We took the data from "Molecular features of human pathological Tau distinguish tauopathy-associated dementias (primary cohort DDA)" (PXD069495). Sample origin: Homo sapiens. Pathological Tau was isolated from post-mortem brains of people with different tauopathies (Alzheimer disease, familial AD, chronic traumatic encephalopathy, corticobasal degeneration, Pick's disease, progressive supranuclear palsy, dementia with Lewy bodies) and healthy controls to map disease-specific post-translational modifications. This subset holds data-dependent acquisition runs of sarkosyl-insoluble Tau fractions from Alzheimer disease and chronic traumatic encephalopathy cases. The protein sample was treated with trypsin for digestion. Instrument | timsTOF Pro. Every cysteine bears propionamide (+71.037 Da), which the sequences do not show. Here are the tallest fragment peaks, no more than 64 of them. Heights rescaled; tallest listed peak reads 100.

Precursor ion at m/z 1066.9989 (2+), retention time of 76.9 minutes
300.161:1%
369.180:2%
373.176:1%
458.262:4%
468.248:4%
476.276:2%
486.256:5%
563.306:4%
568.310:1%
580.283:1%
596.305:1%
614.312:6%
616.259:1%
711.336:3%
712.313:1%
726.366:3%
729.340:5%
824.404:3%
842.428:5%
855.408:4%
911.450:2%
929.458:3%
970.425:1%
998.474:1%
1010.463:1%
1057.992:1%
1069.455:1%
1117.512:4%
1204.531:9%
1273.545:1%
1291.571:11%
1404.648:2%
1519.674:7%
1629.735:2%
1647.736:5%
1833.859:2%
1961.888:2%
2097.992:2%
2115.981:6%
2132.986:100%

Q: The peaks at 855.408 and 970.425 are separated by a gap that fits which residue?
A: The spacing of 115.017 matches aspartate (D), whose residue mass is 115.027.

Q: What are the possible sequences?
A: LGESVQDLSSFDEYSSELK
Reliability: very high, 99%
Close rivals: none close

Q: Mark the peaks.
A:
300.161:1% b3
369.180:2% b4-H2O
373.176:1% unassigned
458.262:4% y4-H2O
468.248:4% b5-H2O
476.276:2% y4
486.256:5% b5
563.306:4% y5
568.310:1% unassigned
580.283:1% unassigned
596.305:1% b6-H2O
614.312:6% b6
616.259:1% unassigned
711.336:3% b7-H2O
712.313:1% b7-NH3
726.366:3% y6
729.340:5% b7
824.404:3% b8-H2O
842.428:5% b8
855.408:4% y7
911.450:2% b9-H2O
929.458:3% b9
970.425:1% y8
998.474:1% b10-H2O
1010.463:1% y18++
1057.992:1% p-H2O++
1069.455:1% unassigned
1117.512:4% y9
1204.531:9% y10
1273.545:1% y11-H2O
1291.571:11% y11
1404.648:2% y12
1519.674:7% y13
1629.735:2% y14-H2O
1647.736:5% y14
1833.859:2% y16
1961.888:2% unassigned
2097.992:2% unassigned
2115.981:6% unassigned
2132.986:100% p

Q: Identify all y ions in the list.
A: y4, y5, y6, y7, y8, y9, y10, y11, y12, y13, y14, y16 and y18.

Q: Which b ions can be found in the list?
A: b3, b5, b6, b7, b8 and b9.

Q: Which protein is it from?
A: V-type proton ATPase subunit H (ATP6V1H, Q9UI12), residues 342 to 360.

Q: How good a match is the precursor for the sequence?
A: Theory gives m/z 1066.9971; the error is then +1.7 ppm.